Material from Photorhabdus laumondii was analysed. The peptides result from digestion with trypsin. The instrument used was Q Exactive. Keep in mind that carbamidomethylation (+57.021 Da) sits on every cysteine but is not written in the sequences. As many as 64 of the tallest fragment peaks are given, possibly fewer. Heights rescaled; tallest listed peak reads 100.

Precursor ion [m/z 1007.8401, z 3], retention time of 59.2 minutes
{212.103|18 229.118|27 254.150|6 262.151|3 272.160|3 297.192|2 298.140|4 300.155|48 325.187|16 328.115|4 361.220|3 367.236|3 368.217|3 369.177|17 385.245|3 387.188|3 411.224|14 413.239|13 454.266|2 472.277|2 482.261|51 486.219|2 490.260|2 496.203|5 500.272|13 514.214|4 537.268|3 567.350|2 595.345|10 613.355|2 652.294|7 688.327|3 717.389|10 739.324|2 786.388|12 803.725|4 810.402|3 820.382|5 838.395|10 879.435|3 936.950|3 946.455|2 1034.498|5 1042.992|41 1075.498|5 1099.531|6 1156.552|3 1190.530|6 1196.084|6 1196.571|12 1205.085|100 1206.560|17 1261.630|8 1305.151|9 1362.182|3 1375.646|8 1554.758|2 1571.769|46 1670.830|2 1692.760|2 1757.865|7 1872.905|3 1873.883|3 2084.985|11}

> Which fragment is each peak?
y2 at 262.151; y3 at 361.220; y4 at 490.260; y6 at 717.389; y8 at 946.455; y9 at 1075.498; y10 at 1190.530; y12 at 1375.646; y12²⁺ at 688.327; y14 at 1571.769; y14²⁺ at 786.388; y15 at 1670.830; y16 at 1757.865; y16²⁺ at 879.435; y17 at 1872.905; y17²⁺ at 936.950; y19 at 2084.985; y19²⁺ at 1042.992; y20²⁺ at 1099.531; y21²⁺ at 1156.552; y22²⁺ at 1205.085; y23²⁺ at 1261.630; b2 at 229.118; b3 at 300.155; b4 at 413.239; b5 at 500.272; b6 at 613.355; y22-H2O²⁺ at 1196.084; y22-NH3²⁺ at 1196.571; b5-H2O at 482.261; b6-H2O at 595.345; a3 at 272.160; a4 at 385.245; a5 at 472.277; int(PN) at 212.103; int(PVG) at 254.150; int(IPN) at 325.187; int(PDD) at 328.115; int(PDDSV) at 514.214; int(PNIPD) at 537.268; int(PNIPDD) at 652.294; y17 13C at 1873.883

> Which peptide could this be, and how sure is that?
DLALSIPNIPDDSVPVGKDENDNLEVSR, probability 0.99

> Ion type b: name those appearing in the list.
b2, b3, b4, b5 and b6.

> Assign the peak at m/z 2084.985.
The signal at m/z 2084.985 is annotated y19: the last 19 residues (PDDSVPVGKDENDNLEVSR), charge 1+.

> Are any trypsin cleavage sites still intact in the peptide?
The number of missed sites is 1: after K18.